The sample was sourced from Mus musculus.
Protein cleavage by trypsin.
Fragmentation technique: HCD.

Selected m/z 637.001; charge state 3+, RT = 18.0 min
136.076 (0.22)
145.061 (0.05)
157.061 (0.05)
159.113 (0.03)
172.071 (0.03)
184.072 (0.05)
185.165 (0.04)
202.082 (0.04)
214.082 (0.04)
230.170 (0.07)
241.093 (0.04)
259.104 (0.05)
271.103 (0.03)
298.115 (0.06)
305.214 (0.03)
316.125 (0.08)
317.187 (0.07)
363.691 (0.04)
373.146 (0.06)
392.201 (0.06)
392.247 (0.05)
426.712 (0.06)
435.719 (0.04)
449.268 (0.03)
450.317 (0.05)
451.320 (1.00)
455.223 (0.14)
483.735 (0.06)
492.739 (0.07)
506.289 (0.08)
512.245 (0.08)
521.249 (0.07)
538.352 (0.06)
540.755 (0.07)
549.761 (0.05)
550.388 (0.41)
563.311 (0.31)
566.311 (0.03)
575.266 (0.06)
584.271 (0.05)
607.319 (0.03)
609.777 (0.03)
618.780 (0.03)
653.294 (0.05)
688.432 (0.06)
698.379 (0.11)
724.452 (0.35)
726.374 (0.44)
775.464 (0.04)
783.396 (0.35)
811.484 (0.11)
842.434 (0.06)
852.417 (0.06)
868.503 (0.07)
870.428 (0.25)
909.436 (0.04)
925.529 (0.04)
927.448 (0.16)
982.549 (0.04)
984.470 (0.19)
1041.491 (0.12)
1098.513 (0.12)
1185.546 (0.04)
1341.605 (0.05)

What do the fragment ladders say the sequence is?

The precursor ion (m/z 637.001, charge 3+) has a neutral mass of 1907.981 Da.

y series | from C-terminus | start H2O + H+ (19.018):
y1 451.320: +432.302 = K(+304.21)
y2 550.388: +99.068 = V
y4 724.452: +174.064 = maybe S + S
y5 811.484: +87.032 = S
y6 868.503: +57.019 = G
y7 925.529: +57.026 = G
y8 982.549: +57.020 = G
Delta mass, final y ion to intact peptide (MH+): 926.44 = an unresolved gap

For the b series, read from the N-terminus and start from a proton (1.007):
b1 392.247: +391.240 = S with the terminal +304.21
b2 449.268: +57.021 = G
b3 506.289: +57.021 = G
b4 563.311: +57.022 = G
b5 726.374: +163.063 = Y
b6 783.396: +57.022 = G
b7 870.428: +87.032 = S
b8 927.448: +57.020 = G
b9 984.470: +57.022 = G
b10 1041.491: +57.021 = G
b11 1098.513: +57.022 = G
b12 1185.546: +87.033 = S

What the steps support is [TMTpro]-SGGGYGSGGGGS[174.064]VK[TMTpro]; they leave the rest open.

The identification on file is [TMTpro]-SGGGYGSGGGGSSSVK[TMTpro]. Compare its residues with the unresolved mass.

SS weighs 174.064, for the gap of 174.064.
Calculated mass 1907.983 Da; observed 1907.981 Da.

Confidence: secure
Assigned peaks: 451.32: y1, 550.39: y2, 724.45: y4, 811.48: y5, 868.50: y6, 925.53: y7, 982.55: y8, 392.25: b1, 449.27: b2, 506.29: b3, 563.31: b4, 726.37: b5, 783.40: b6, 870.43: b7, 927.45: b8, 984.47: b9, 1041.49: b10, 1098.51: b11, 1185.55: b12, 852.42: b7-H2O, 909.44: b8-H2O, 1341.61: b14-H2O, 698.38: a5, 842.43: a7, 145.06: int GS, 172.07: int GGG, 184.07: int GSG-H2O, 202.08: int GSG, 259.10: int GSGG, 136.08: immonium Y, 305.21: whole tag